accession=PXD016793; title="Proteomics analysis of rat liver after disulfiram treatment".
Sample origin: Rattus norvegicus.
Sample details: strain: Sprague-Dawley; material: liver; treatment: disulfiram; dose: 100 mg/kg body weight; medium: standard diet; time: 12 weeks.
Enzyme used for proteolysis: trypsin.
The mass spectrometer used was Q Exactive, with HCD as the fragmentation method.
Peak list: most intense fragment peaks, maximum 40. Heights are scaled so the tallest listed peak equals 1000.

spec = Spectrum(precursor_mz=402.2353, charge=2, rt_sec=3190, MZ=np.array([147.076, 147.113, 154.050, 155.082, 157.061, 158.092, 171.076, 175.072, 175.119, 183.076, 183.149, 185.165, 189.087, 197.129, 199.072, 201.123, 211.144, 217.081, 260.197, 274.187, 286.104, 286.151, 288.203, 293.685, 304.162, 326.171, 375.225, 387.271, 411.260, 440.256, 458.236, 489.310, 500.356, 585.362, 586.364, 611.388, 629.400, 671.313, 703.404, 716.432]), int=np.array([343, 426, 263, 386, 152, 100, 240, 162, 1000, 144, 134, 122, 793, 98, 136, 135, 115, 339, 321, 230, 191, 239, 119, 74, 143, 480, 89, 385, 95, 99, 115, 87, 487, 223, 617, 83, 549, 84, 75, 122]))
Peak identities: 147.08 -> a2 | 157.06 -> b2-18 | 158.09 -> y1-17 | 175.07 -> b2 | 175.12 -> y1 | 274.19 -> y2 | 286.10 -> b3-18 | 387.27 -> y3 | 500.36 -> y4 | 611.39 -> y5-18 | 629.40 -> y5 | 716.43 -> y6
Suggested sequence: SSELLVR (99%)
Matched intensity: 38%; Protein's organism: Rattus norvegicus